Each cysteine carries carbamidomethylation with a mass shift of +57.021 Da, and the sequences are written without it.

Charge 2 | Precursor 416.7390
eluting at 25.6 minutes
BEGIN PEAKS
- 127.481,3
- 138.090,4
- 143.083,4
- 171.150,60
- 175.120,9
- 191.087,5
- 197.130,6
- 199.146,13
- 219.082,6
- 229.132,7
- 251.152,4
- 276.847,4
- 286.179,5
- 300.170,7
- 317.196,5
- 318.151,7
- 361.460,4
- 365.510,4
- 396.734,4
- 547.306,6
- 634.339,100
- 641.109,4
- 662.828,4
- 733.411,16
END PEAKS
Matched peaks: internal AA 143.083, a(2) 171.150, y(1) 175.120, internal SM-CO 191.087, b(2) 199.146, internal SM 219.082, y(2)-NH3 229.132, b(3) 286.179, y(3)-NH3 300.170, y(3) 317.196, internal VSM 318.151, y(5) 547.306, y(6) 634.339, y(7) 733.411
Match: VVSMVAAR
Confidence: 99%
Modifications: none
Formula: C35H65N11O10S
Matched intensity: 86%
Protein: Nuclear pore complex protein Nup133 (LOC113492995, A0A7E5VE26)
Species: Trichoplusia ni
Precursor neutral mass: 831.463 Da
Order not fixed by the main ion series: M4-V5

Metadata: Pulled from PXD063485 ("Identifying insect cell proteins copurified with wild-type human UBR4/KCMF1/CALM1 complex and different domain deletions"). Sampled organism(s): Trichoplusia ni. Sample details: strain: High Five cells; material: purified recombinant human UBR4/KCMF1/CALM1 complex with copurified insect proteins; extract: HisTrap affinity and size-exclusion purification. The digest was prepared with trypsin. Instrument used: Orbitrap Exploris 480. Fragmentation used: HCD.